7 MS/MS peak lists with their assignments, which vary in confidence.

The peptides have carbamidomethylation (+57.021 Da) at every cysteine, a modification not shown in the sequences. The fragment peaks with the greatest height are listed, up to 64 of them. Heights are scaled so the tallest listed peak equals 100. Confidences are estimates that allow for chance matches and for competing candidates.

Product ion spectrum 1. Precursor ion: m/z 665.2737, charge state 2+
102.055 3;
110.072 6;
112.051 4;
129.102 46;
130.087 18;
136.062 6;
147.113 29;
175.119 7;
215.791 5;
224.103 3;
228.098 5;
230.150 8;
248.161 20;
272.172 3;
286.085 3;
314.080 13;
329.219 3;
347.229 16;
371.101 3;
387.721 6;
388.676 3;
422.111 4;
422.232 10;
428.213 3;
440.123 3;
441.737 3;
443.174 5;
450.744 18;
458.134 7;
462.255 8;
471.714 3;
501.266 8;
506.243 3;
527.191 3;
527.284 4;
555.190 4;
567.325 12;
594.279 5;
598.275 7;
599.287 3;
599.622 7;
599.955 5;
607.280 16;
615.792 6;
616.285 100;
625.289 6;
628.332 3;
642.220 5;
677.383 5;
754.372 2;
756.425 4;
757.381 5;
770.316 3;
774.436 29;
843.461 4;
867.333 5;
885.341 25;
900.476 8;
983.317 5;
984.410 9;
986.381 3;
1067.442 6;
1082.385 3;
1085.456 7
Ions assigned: no assignments
Sequence: unknown

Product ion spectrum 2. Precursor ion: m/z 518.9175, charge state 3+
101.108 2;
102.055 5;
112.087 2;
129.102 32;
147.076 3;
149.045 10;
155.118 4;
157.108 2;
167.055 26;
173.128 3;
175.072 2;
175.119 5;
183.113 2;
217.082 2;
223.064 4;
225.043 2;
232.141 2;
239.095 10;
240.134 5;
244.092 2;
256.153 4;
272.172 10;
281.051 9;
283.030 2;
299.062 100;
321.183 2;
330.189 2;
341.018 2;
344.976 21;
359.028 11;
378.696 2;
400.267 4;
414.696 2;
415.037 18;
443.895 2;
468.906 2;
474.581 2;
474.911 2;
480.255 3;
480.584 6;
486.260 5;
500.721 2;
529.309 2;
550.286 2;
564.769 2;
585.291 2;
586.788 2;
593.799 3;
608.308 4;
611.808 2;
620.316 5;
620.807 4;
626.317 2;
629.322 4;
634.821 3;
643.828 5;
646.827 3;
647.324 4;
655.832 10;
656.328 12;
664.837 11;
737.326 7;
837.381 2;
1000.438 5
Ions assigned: no assignments
Sequence: unidentified

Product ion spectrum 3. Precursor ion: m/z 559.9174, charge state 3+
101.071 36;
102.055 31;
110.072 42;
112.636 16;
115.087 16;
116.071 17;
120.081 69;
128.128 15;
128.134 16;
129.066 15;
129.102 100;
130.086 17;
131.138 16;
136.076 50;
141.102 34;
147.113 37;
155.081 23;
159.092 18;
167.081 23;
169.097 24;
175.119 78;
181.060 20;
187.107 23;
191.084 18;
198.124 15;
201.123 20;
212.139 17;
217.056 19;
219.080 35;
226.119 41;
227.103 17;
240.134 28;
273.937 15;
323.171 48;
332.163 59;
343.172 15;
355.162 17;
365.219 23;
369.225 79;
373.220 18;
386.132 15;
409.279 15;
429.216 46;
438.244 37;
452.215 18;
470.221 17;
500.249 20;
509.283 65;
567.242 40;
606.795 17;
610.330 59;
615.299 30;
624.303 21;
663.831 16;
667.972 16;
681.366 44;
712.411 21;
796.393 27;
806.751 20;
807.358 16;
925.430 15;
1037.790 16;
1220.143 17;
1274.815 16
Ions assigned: no assignments
Sequence: unassigned

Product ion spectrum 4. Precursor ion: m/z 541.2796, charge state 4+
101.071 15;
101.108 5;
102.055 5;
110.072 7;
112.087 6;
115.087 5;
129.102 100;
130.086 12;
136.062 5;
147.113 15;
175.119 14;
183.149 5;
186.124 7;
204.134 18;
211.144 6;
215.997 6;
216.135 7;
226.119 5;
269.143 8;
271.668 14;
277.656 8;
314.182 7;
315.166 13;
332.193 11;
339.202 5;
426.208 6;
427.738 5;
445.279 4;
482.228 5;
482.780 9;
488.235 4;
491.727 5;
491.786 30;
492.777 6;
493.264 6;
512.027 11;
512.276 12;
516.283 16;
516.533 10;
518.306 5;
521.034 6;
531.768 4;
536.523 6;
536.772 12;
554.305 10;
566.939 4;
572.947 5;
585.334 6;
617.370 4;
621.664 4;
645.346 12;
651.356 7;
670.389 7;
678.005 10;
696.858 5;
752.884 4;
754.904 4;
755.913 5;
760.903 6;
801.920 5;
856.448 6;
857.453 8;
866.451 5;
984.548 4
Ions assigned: no assignments
Sequence: unidentified

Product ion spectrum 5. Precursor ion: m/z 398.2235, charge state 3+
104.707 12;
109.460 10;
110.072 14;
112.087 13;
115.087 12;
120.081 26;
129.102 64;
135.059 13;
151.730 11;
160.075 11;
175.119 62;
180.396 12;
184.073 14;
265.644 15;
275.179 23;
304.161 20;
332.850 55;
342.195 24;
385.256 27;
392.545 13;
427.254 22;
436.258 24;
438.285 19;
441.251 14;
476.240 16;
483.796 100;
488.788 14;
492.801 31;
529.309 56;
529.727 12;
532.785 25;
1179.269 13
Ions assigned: no assignments
Sequence: none found

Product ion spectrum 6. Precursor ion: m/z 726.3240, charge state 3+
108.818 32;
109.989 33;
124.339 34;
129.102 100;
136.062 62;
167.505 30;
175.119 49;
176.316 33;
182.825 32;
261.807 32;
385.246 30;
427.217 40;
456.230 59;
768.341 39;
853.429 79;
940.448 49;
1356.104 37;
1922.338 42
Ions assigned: no assignments
Sequence: none found

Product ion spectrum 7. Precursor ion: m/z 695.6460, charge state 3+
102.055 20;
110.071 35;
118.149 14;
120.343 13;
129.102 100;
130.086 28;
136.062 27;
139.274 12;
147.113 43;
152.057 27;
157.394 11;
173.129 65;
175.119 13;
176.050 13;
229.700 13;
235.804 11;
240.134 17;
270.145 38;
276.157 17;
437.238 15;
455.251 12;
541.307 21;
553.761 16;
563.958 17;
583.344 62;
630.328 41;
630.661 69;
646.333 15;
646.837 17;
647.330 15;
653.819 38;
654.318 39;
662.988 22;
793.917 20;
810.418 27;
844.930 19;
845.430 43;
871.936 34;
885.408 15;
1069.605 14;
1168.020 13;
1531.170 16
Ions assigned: no assignments
Sequence: no confident match

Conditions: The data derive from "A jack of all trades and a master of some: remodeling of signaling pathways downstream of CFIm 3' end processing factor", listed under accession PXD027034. Origin (species): Homo sapiens. The mass spectrometer was Q Exactive HF.